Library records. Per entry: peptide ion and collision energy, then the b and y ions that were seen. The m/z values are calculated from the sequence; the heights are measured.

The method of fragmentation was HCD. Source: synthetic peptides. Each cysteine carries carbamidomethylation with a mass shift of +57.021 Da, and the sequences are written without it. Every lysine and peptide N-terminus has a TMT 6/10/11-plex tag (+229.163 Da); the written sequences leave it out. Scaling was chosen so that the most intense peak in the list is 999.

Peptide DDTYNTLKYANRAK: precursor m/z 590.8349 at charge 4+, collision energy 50
302.2106 10 y3++
345.1971 420 b1
376.2757 370 y1
447.3128 320 y2
460.2241 999 b2
476.2823 30 y6++
561.2718 509 b3
705.3875 10 b8++
724.3351 180 b4
788.4940 30 y5
838.3781 150 b5
939.4257 50 b6
951.5573 30 y6
1052.5098 30 b7

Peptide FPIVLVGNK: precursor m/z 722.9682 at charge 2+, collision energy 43
376.2757 280 y1
377.2386 999 b1
474.2914 180 b2
490.3187 170 y2
547.3401 689 y3
587.3754 320 b3
646.4086 400 y4
686.4438 300 b4
759.4926 290 y5
799.5280 160 b5
858.5610 160 y6
898.5963 50 b6
955.6178 20 b7
971.6451 30 y7
1068.6979 200 y8

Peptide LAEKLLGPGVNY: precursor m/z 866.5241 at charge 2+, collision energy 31
182.0812 20 y1
296.1241 120 y2
343.2543 230 b1
395.1925 20 y3
414.2914 120 b2
543.3340 160 b3
549.2667 360 y5
563.8837 849 b6++
592.3943 739 b7++
606.2882 320 y6
640.9208 70 b8++
669.4315 949 b9++
718.9657 999 b10++
775.9872 859 b11++
832.4564 10 y8
900.5919 150 b4
1013.6760 230 b5
1126.7600 330 b6
1183.7815 240 b7
1189.7142 50 y9
1318.7568 30 y10
1337.8557 30 b9
1389.7939 60 y11
1436.9241 20 b10

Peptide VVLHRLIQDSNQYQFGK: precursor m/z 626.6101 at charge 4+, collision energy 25
290.6864 114 y3++
376.2757 86 y1
433.2972 714 y2
436.2474 29 y5++
502.2981 114 b11+++
530.8633 57 b7++
544.9843 457 b12+++
580.3656 885 y3
594.8926 57 b8++
599.3387 171 b13+++
642.0249 171 b14+++
652.4060 86 b9++
691.0477 86 b15+++
695.9221 86 b10++
708.4242 371 y4
752.9435 285 b11++
816.9728 999 b12++
871.4875 57 y5
898.5045 257 b13++
962.5338 171 b14++

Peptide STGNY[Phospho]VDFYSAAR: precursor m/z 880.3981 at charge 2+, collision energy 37
175.1190 619 y1
246.1561 180 y2
317.2022 480 b1
404.2252 200 y4
418.2499 210 b2
475.2714 90 b3
567.2885 120 y5
589.3143 260 b4
714.3569 999 y6
829.3839 110 y7
928.4523 60 y8
931.4124 100 b6
1046.4393 380 b7
1193.5077 100 b8
1285.5249 20 y10
1342.5464 70 y11
1443.6031 50 b10
1585.6774 70 b12

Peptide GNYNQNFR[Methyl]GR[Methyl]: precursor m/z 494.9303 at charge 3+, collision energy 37
189.1346 280 y1
208.6400 20 y3++
246.1561 410 y2
282.1743 60 y4++
287.1917 90 b1
339.1957 40 y5++
401.2346 999 b2
403.2250 60 y6++
460.2465 60 y7++
541.7781 60 y8++
564.2979 549 b3
598.7996 80 y9++
647.8281 60 b9++
678.3409 370 b4
805.4427 20 y6
806.3994 90 b5
920.4424 60 b6
1067.5107 20 b7

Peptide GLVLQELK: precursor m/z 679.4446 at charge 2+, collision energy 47
287.1917 819 b1
376.2757 350 y1
400.2757 999 b2
489.3598 190 y2
499.3441 609 b3
612.4282 190 b4
618.4024 80 y3
740.4868 120 b5
746.4610 50 y4
859.5450 40 y5
869.5294 70 b6
958.6135 10 y6
982.6135 10 b7

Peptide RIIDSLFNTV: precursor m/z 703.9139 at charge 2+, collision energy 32
118.0863 20 y1
219.1339 220 y2
333.1768 50 y3
386.2713 30 b1
407.7528 80 b5++
464.2949 180 b6++
480.2453 20 y4
499.3554 10 b2
537.8291 410 b7++
594.8505 999 b8++
612.4395 40 b3
645.3744 500 b9++
680.3614 10 y6
727.4664 220 b4
814.4984 50 b5
927.5825 170 b6
1074.6509 200 b7
1188.6938 160 b8

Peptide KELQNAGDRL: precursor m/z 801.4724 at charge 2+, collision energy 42
288.2030 999 y2
403.2299 30 y3
460.2514 80 y4
531.2885 100 y5
536.3318 380 b5++
571.8503 130 b6++
587.4281 280 b1
600.3611 70 b7++
645.3315 100 y6
657.8745 320 b8++
716.4707 300 b2
735.9251 70 b9++
773.3900 140 y7
829.5547 110 b3
886.4741 210 y8
957.6133 150 b4
1015.5167 90 y9
1071.6562 90 b5
1314.7418 210 b8